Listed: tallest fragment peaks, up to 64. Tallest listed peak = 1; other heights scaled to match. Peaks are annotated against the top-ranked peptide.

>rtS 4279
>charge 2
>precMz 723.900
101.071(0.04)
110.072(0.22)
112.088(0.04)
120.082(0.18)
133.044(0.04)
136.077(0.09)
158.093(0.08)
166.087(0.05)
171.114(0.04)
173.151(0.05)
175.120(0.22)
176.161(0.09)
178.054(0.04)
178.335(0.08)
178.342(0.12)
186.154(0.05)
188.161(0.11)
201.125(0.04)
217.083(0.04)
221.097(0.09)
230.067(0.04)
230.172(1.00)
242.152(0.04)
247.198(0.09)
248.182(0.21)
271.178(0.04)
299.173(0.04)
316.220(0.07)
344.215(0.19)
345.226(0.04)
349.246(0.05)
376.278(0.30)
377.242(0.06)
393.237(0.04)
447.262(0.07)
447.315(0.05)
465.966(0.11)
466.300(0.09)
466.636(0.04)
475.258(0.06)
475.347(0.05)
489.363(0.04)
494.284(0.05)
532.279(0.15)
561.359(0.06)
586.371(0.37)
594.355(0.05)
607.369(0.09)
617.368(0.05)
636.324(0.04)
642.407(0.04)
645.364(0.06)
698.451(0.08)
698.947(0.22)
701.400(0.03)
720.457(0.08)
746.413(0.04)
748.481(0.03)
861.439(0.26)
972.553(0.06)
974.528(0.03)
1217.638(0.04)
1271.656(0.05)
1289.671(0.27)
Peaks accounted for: y(1) = 175.120, y(3) = 345.226, y(5) = 586.371, y(6) = 701.400, y(9) = 972.553, b(1) = 344.215, b(2) = 475.258, b(3) = 532.279, b(4) = 645.364, b(5) = 746.413, b(6) = 861.439, b(7) = 974.528, y(1)-NH3 = 158.093, y(2)-NH3 = 271.178, a(1) = 316.220, a(2) = 447.262, a(4) = 617.368, internal-LQG = 299.173, imm(Q) = 101.071, imm(R-NH3) = 112.088, intact tag = 230.172
Peptide call: [TMT6plex]-NMGITDLQGLR (0.99)
Intensity explained: 45%
Backbone bonds with an ion: 9 of 10
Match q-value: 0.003
Precursor neutral mass: 1445.785 Da

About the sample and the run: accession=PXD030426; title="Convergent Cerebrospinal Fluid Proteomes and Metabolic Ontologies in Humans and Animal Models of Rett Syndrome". Species listed for the study: Homo sapiens and Rattus norvegicus. Peptides were produced with trypsin as the protease. Mass spectrometer Orbitrap Fusion Lumos, fragmentation HCD.